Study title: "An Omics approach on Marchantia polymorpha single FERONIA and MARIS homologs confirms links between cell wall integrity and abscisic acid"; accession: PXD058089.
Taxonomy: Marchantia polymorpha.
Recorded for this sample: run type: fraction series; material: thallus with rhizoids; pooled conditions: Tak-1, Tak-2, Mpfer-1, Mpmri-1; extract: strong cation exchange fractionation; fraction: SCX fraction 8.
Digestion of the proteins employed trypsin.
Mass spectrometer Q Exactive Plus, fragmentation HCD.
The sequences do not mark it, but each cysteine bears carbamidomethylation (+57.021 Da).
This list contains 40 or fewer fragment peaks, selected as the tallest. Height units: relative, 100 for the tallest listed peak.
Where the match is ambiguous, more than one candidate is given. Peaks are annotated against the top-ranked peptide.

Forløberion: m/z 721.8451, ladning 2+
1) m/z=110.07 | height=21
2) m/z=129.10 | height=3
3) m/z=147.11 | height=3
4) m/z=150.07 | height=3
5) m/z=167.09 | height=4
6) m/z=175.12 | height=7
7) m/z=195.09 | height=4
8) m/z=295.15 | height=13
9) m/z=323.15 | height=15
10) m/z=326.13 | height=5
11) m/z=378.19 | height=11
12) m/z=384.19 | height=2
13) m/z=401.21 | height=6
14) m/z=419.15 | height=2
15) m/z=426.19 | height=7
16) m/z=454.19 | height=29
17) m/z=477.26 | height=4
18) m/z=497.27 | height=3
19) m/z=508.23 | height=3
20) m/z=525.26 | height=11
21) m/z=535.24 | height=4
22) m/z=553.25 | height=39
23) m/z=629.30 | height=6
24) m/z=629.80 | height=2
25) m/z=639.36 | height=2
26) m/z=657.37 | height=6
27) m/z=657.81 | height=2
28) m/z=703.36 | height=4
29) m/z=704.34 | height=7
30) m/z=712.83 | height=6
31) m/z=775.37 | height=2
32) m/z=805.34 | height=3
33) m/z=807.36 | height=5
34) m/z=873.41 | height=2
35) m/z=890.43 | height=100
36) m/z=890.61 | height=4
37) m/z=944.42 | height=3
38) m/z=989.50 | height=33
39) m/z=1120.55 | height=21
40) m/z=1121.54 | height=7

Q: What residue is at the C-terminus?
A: R, arginine.

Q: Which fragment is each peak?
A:
110.07 imm H
167.09 int. GH-CO
175.12 y1
195.09 int. GH
295.15 a4
323.15 b4
326.13 int. GHM
384.19 y3-NH3
401.21 y3
426.19 a5
454.19 b5
525.26 a6
535.24 b6-H2O
553.25 b6
629.30 y10 2+
657.81 y11 2+
775.37 y6-H2O
873.41 y7-NH3
890.43 y7
989.50 y8
1120.55 y9

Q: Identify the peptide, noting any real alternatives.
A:
1) GAGHMVPYTQPER (0.99)

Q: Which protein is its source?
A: Carboxypeptidase (Mp_7g07030, A0AAF6BWY5), residues 460 to 472 (other genes whose proteins hold it: 1).